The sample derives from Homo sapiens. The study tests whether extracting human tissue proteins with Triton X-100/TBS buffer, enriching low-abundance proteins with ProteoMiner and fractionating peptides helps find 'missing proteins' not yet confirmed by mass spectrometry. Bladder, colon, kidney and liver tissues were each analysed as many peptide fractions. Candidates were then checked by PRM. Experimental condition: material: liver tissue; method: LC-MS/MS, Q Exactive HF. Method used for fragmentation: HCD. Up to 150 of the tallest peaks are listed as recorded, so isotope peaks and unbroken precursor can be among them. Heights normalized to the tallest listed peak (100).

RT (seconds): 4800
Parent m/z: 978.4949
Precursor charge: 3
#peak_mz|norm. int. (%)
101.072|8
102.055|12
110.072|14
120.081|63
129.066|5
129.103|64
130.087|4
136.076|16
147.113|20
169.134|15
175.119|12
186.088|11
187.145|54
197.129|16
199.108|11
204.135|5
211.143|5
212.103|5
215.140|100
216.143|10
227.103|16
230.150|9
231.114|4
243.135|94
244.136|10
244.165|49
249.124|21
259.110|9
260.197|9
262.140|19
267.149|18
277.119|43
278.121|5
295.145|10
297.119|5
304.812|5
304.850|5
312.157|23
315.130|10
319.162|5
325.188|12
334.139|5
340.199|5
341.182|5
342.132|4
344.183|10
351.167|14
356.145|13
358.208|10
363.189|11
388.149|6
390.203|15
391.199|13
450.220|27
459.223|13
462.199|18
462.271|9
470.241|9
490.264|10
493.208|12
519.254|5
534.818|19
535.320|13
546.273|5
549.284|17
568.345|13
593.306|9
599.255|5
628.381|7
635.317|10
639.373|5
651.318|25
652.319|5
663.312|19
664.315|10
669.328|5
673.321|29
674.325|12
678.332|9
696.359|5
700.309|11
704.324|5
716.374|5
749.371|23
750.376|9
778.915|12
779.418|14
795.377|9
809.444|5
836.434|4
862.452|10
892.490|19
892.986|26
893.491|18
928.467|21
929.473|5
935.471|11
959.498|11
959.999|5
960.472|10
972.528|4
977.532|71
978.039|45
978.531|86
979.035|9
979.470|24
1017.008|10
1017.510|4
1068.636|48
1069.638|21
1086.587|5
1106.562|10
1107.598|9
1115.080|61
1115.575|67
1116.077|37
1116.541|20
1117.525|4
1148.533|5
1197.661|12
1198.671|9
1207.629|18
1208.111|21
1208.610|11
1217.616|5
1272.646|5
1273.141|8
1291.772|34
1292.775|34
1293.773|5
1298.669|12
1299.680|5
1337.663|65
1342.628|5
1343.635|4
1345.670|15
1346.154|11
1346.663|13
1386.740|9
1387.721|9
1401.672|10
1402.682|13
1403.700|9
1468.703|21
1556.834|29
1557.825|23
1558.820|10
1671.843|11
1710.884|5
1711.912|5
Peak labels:
Q immonium: 101.07
E immonium: 102.06
F immonium: 120.08
a2: 215.14
a2 13C: 216.14
b2: 243.14
b2 13C: 244.14
y2: 262.14
internal-EGQ-H2O: 297.12
internal-PVD: 312.16
internal-EGQ: 315.13
internal-QPV: 325.19
internal-FEG: 334.14
internal-PNK: 340.20
y3: 363.19
b3: 390.20
y4: 450.22
internal-PVDF: 459.22
internal-FEGQ: 462.20
b4: 519.25
y5: 549.28
internal-PVDFVD: 673.32
internal-PVDFVD 13C: 674.33
y6: 678.33
b6: 704.32
y7: 749.37
y7 13C: 750.38
y14 2+: 778.92
y14 2+ 13C: 779.42
y15 2+: 836.43
y8: 862.45
y17 2+: 959.50
y17 2+ 13C: 960.00
y18 2+: 1017.01
y18 2+ 13C: 1017.51
y20-NH3 2+: 1106.56
y20 2+: 1115.08
y20 2+ 13C: 1115.58
y20 2+ 13C2: 1116.08
y22 2+: 1207.63
y24 2+: 1345.67
y25-NH3 2+: 1401.67
y14: 1556.83
y14 13C: 1557.83
y14 13C2: 1558.82
y15: 1671.84
Peptide candidates:
- IEFEGQPVDFVDPNKQNLIAEVSTKD isolated at M+1: probable, 90%
Mods: none; Calculated mass: 2931.4502 Da; Residues whose order the peaks leave open: I1-E2, G5-Q6, P7-V8, F10-V11, P13-L18, K25-D26